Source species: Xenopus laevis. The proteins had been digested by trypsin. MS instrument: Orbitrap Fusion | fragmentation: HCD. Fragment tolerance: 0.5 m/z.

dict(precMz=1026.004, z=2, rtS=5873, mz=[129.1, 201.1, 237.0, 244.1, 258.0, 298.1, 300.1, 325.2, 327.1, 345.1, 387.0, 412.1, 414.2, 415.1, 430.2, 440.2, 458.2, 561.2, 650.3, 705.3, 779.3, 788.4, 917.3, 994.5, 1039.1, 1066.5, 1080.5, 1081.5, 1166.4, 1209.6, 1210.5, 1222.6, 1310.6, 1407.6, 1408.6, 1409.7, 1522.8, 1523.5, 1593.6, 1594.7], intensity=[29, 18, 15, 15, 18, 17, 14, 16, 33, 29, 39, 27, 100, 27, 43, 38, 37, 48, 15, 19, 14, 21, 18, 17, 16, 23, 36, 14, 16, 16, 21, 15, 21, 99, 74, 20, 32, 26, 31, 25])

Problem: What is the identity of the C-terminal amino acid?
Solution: K, that is, lysine.

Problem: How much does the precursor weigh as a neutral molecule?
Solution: 2049.993 Da; that is (m/z − 1.00728) times 2.

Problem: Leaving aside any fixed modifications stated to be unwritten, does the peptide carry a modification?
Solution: No reportable modification.

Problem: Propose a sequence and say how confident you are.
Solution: AADSLADPTEYENLFPGLK 99%

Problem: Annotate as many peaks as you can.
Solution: 129.1 (y1-H2O), 258.0 (b3), 300.1 (y3-NH3), 327.1 (b4-H2O), 345.1 (b4), 414.2 (y4), 415.1 (y4 isotope), 430.2 (a5), 440.2 (b5-H2O), 458.2 (b5), 561.2 (y5), 788.4 (y7), 917.3 (y8), 1080.5 (y9), 1081.5 (y9 isotope), 1209.6 (y10), 1310.6 (y11), 1407.6 (y12), 1408.6 (y12 isotope), 1522.8 (y13), 1593.6 (y14), 1594.7 (y14 isotope)